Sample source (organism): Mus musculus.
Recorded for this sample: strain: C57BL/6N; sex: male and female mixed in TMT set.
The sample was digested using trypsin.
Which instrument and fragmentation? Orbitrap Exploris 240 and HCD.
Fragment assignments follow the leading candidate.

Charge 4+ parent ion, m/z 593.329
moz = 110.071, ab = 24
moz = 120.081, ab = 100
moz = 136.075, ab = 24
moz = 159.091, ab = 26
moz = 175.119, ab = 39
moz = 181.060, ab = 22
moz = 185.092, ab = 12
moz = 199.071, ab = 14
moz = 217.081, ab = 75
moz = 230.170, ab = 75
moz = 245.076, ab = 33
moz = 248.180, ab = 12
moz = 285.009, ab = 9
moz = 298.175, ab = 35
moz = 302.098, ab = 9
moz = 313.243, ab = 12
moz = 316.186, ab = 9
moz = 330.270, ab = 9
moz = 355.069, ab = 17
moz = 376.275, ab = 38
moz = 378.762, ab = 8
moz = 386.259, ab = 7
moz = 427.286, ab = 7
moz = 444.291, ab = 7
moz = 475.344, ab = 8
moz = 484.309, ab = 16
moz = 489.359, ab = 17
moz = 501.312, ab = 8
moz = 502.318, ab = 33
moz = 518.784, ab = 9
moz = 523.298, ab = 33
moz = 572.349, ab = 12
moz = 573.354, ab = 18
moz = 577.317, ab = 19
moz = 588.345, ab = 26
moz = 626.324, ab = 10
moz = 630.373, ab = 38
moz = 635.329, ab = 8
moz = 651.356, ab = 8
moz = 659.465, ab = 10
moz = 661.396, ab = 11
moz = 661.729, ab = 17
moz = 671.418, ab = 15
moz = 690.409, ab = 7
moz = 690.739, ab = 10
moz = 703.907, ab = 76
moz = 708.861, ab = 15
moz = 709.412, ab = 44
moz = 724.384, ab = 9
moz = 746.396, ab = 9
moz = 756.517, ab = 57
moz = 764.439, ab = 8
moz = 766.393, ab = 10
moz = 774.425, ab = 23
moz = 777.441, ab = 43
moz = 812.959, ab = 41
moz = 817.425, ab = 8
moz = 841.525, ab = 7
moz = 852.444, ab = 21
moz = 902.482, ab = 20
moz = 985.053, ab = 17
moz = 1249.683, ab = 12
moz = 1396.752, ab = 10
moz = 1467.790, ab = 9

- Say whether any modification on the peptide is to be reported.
  Yes, report a TMT 6/10/11-plex tag on K5 and a TMT 6/10/11-plex tag on K9.

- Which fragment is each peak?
  120.081 → immonium F
159.091 → immonium W
175.119 → y1
217.081 → a2
230.170 → tag ion
245.076 → b2
302.098 → b3
484.309 → int(GSK[TMT6plex]-H2O)
501.312 → y4
502.318 → int(GSK[TMT6plex])
573.354 → int(GSK[TMT6plex]A)
588.345 → y5
630.373 → y9^2
661.396 → y13^3
661.729 → y13^3 M+1
690.409 → y14^3
690.739 → y14^3 M+1
703.907 → y10^2
709.412 → y15^3
774.425 → y6
777.441 → y11^2
812.959 → y12^2
817.425 → b6
902.482 → y8

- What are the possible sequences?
  DEGSK[TMT6plex]AFFK[TMT6plex]GAWSNVLR
Estimated probability: 99%

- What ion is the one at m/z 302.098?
  m/z 302.098, ion b3, the first 3 residues (DEG), charge 1+.